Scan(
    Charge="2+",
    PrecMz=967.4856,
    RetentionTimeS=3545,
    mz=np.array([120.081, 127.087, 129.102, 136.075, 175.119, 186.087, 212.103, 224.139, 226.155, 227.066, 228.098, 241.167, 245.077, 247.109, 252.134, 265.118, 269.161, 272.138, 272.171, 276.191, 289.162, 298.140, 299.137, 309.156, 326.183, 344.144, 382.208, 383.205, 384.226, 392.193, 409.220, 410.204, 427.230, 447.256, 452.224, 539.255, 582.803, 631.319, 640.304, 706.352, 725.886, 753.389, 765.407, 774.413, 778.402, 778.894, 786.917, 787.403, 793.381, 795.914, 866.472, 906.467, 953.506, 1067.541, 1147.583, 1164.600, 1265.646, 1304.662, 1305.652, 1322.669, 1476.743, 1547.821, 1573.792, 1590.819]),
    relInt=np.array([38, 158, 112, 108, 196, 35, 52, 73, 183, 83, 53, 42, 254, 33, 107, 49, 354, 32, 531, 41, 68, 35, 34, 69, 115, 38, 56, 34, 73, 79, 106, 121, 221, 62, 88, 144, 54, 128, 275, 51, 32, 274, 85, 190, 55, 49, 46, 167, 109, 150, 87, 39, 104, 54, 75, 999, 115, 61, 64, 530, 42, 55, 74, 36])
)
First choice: EDVPK[+43.0058]GTPNSIITSYNR
Reliability: highly likely, 90%
Modifications: carbamylation on K5
Molecular formula: C82H132N24O30
Theoretical neutral mass: 1932.9541 Da
Error: +1.3 ppm
Share of listed intensity explained: 62%
Cleavages seen: 14 of 16
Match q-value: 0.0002
Source protein: Aconitate hydratase, mitochondrial (PTSG_09116, F2UMS1)
Annotated peaks: 136.075 is Y immonium; 175.119 is y1; 212.103 is internal PN; 227.066 is b2-H2O; 241.167 is internal PK[+43.0058]-CO; 245.077 is b2; 269.161 is internal PK[+43.0058]; 272.138 is y2-NH3; 289.162 is y2; 299.137 is internal PNS; 326.183 is internal PK[+43.0058]G; 344.144 is b3; 427.230 is internal PK[+43.0058]GT; 452.224 is y3; 539.255 is y4; 582.803 is y10++; 640.304 is y5; 753.389 is y6; 787.403 is y14-NH3++; 795.914 is y14++; 866.472 is y7; 953.506 is y8; 1067.541 is y9; 1164.600 is y10; 1265.646 is y11; 1304.662 is y12-H2O; 1305.652 is y12-NH3; 1322.669 is y12; 1476.743 is y13-NH3; 1573.792 is y14-NH3; 1590.819 is y14

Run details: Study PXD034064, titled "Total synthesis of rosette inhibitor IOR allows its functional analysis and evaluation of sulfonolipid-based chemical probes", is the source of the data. Proteins were digested with trypsin.